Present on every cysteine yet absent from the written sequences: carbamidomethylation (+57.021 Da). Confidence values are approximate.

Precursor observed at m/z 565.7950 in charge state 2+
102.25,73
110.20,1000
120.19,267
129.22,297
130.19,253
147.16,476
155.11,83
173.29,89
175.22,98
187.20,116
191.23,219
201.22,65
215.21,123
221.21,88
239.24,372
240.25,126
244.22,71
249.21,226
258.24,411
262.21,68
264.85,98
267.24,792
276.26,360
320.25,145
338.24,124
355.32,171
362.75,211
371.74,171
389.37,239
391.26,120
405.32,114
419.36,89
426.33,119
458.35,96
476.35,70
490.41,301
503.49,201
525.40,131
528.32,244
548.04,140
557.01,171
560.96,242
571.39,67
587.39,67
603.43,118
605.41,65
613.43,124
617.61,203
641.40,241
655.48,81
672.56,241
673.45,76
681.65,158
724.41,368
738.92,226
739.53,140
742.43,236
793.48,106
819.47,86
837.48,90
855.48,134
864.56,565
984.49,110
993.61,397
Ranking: {"HEAW[Trp->Kynurenin]ITLEK": "probable, 90%"}
Monoisotopic mass: 1129.5768 Da
Precursor error: -1.2 ppm
Explained intensity: 53%
Bonds covered: 8 of 8
Stretches of unproven order: none
Peak annotations: [(267.24, "b2"), (864.56, "y7"), (147.16, "y1"), (258.24, "y2-H2O"), (993.61, "y8"), (239.24, "a2"), (724.41, "b6-H2O"), (276.26, "y2"), (490.41, "y4"), (129.22, "y1-H2O"), (528.32, "b4"), (641.40, "b5"), (389.37, "y3"), (742.43, "b6"), (249.21, "b2-H2O"), (557.01, "precursor-H2O²⁺"), (320.25, "b3-H2O"), (855.48, "b7"), (338.24, "b3"), (613.43, "a5"), (603.43, "y5"), (984.49, "b8"), (793.48, "y6"), (264.85, "b4²⁺"), (837.48, "b7-H2O")]

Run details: Peptides were produced with trypsin as the protease. The instrument in this experiment was Orbitrap Fusion Lumos. MS2 resolution: low (0.5 m/z tolerance).